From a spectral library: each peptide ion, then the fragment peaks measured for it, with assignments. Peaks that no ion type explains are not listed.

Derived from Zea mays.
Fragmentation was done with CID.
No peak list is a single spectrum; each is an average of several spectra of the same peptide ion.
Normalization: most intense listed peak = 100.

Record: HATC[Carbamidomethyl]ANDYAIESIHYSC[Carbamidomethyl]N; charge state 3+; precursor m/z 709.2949
275.081, int 17 y(2)-H2O
380.116, int 13 y(3)
496.182, int 14 y(8)-H2O++
541.215, int 39 b(5)
559.232, int 26 b(10)++
655.267, int 37 b(6)
662.211, int 15 y(5)-H2O
770.279, int 100 b(7)
792.340, int 14 b(14)++
880.348, int 62 y(7)
905.352, int 15 a(8)
908.867, int 17 y(15)++
917.385, int 20 b(16)++
917.898, int 12 b(16)++ isotope
933.347, int 15 b(8)
986.356, int 18 b(9)-H2O
991.380, int 29 y(8)-H2O
1004.364, int 46 b(9)
1005.377, int 47 b(9) isotope
1009.385, int 40 y(8)
1122.470, int 23 y(9)
1193.511, int 17 y(10)
1446.660, int 16 b(13)
Est. probability: 99%

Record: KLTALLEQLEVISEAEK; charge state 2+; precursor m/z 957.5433
347.187, int 48 y(3)
414.266, int 30 b(4)
476.228, int 22 y(4)
499.357, int 26 a(5)
527.348, int 83 b(5)
563.259, int 100 y(5)
622.419, int 13 b(6)-H2O
640.432, int 95 b(6)
676.342, int 51 y(6)
775.413, int 78 y(7)
819.962, int 20 b(15)++
869.529, int 17 a(8)
893.479, int 25 y(16)++
893.994, int 21 y(16)++ isotope
897.526, int 39 b(8)
904.458, int 34 y(8)
948.532, int 31 prec-H2O++
949.026, int 60 prec-NH3++
1010.611, int 50 b(9)
1017.539, int 41 y(9)
1139.662, int 31 b(10)
1145.597, int 36 y(10)
1238.720, int 27 b(11)
1274.638, int 46 y(11)
1387.717, int 37 y(12)
Est. probability: 99%